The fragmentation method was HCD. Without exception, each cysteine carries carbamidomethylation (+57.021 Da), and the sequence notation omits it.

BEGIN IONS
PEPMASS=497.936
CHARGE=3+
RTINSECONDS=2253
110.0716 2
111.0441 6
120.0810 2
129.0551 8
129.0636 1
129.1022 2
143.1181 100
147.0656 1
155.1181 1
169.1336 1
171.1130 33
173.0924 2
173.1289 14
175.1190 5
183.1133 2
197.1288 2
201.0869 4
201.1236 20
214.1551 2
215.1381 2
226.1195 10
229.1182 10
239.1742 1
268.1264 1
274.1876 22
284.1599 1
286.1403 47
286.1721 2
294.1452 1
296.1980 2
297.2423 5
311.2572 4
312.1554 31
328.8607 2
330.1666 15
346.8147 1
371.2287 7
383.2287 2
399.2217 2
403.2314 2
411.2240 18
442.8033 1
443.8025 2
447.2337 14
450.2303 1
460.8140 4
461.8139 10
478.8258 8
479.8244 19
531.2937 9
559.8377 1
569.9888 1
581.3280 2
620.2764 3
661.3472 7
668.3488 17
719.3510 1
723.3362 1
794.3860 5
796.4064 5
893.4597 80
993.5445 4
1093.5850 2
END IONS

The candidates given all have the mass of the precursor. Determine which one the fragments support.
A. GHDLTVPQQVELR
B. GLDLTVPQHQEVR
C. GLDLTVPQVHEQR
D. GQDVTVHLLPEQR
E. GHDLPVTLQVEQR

Which one? B, GLDLTVPQHQEVR. Compare the matched b and y ions: 2 for A, 13 for B, 10 for C, 1 for D and 2 for E.

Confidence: near certain
Marked peaks: 143.1181 is a2 | 893.4597 is y7 | 286.1403 is b3 | 171.1130 is b2 | 312.1554 is internal DLT-H2O | 274.1876 is y2 | 201.1236 is internal TV | 668.3488 is y5 | 330.1666 is internal DLT | 173.1289 is internal TV-CO | 447.2337 is y7^2 | 229.1182 is internal LD | 226.1195 is internal PQ | 531.2937 is y4 | 661.3472 is y11^2 | 371.2287 is a4 | 796.4064 is y6 | 175.1190 is y1 | 620.2764 is internal PQHQE | 110.0716 is imm. H | 403.2314 is y3 | 581.3280 is b6-H2O | 215.1381 is internal LT | 183.1133 is internal TV-H2O | 197.1288 is internal VP | 1093.5850 is y9 | 399.2217 is b4 | 719.3510 is internal PQHQEV | 169.1336 is internal VP-CO | 268.1264 is b3-H2O